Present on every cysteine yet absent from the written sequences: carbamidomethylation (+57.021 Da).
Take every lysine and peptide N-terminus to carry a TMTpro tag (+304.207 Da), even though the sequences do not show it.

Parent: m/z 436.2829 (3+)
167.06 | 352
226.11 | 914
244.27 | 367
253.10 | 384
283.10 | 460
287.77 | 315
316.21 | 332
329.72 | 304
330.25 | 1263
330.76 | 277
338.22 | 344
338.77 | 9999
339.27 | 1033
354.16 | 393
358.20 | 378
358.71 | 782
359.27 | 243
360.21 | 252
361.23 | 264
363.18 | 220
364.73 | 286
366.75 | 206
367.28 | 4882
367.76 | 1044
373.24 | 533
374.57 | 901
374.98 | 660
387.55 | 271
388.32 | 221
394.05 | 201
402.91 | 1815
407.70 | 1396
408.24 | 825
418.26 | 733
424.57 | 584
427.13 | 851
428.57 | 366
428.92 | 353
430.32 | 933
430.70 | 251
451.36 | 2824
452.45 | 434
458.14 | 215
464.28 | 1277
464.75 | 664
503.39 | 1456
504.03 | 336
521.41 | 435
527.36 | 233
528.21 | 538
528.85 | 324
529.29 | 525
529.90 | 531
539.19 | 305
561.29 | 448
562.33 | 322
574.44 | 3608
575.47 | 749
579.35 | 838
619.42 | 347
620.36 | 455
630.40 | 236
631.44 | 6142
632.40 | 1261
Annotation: y1 +K at 451.36; y1 2+ at 226.11; y2 +Q at 579.35; y3 2+ +P at 338.77; y4 2+ +G at 367.28; y5 2+ +A at 402.91; b2 +VV at 503.39; b3 +A at 574.44; b4 +G at 631.44; parent-H2O 3+ at 430.32; b3 iso1 at 575.47; b4 iso1 at 632.40
ID: VVAGPQK
Confidence: high
Mods: only the fixed ones
Molecular formula: C47[13C]14H105N11[15N]4O15
Mass error: +0.2 ppm
Bond coverage: 5 of 6
Source protein: ATP-dependent zinc metalloprotease FtsH (ftsH, A0ABY3WJ13)
Location: 411-417
Observed mass: 1305.827 Da

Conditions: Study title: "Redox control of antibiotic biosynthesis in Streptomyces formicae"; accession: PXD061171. This sample is of Streptomyces formicae origin. Digestion enzyme: trypsin. These are CID spectra acquired on Orbitrap Eclipse. Fragment m/z values are accurate only to about 0.5.